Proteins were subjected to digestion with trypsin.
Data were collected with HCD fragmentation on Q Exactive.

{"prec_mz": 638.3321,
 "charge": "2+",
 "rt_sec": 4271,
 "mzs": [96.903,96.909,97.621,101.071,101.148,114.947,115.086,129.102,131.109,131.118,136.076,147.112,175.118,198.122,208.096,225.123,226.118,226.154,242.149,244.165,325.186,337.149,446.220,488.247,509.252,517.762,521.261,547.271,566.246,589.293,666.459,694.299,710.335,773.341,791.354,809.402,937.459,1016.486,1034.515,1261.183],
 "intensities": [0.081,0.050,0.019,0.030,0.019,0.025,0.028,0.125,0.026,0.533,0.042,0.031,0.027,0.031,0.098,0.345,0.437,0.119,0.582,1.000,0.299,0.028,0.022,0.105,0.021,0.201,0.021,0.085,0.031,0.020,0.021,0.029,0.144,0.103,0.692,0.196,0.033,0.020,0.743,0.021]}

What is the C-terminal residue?
Lysine [K].

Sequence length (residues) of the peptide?
It has 11 residues.

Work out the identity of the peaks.
101.071: Q immonium; 129.102: y1-H2O; 136.076: Y immonium; 147.112: y1; 198.122: int QP-CO; 225.123: b2-NH3; 226.118: int QP; 226.154: y2-H2O; 242.149: b2; 244.165: y2; 325.186: int PQV; 446.220: y4; 488.247: int PQVY; 509.252: y9-NH3^2+; 517.762: y9^2+; 547.271: y5; 589.293: int PQVYT; 710.335: y6; 809.402: y7; 937.459: y8; 1034.515: y9

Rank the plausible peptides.
1. IQPQVYTSDPK | high

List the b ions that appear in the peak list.
b2.